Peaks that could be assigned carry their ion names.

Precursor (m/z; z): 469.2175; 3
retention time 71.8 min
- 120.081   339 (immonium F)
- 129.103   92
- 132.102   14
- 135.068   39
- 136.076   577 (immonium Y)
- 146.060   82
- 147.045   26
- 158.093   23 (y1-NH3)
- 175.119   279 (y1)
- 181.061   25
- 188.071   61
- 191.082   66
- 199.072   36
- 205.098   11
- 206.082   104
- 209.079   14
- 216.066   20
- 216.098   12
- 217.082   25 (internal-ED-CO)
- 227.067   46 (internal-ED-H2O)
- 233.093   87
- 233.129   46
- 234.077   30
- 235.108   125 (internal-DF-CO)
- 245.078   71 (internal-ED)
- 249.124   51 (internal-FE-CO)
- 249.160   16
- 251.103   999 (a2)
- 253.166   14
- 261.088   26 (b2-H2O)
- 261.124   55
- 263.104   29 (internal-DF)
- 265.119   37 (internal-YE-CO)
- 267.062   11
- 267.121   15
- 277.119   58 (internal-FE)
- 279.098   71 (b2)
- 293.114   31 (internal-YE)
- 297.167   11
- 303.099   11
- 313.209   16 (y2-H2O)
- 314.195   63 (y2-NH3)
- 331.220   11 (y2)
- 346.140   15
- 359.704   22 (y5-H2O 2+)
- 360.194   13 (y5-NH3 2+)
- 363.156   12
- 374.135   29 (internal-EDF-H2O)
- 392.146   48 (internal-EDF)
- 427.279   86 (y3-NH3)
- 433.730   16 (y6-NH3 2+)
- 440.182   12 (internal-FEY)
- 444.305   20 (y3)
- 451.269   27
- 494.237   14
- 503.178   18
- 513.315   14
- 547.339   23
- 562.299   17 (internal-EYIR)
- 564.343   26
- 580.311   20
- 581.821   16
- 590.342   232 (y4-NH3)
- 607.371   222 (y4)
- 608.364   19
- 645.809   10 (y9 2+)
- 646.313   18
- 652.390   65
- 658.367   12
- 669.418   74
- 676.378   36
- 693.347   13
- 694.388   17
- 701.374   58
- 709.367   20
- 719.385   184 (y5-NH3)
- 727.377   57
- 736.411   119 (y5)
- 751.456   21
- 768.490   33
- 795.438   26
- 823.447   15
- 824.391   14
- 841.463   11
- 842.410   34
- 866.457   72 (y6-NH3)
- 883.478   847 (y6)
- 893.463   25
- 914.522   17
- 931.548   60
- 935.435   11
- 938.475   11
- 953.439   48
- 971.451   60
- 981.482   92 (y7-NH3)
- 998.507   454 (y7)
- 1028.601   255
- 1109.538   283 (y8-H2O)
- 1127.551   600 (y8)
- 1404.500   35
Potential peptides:
1. DYEDFEYIRR (prob. 99%)
PTMs: none; Monoisotopic mass: 1404.6310 Da; Precursor error: -0.2 ppm; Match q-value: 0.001

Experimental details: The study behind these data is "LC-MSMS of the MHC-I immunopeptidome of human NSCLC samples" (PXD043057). Sample species: Homo sapiens. Conditions of this sample: material: lung tumor tissue; clinical group: non-small cell lung carcinoma; extract: MHC class I immunoprecipitation (W6/32), eluted peptides. Enzyme: none (no digestion step). The instrument used was orbitrap.